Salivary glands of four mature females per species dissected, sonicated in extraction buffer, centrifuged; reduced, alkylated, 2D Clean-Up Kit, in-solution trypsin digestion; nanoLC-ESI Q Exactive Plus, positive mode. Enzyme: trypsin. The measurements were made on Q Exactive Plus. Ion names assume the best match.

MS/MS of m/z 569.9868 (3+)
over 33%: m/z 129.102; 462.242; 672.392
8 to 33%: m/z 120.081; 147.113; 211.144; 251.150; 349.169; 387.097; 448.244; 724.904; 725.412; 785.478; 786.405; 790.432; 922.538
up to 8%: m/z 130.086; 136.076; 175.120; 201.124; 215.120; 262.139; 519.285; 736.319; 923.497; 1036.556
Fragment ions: -
Peptide matches: unassigned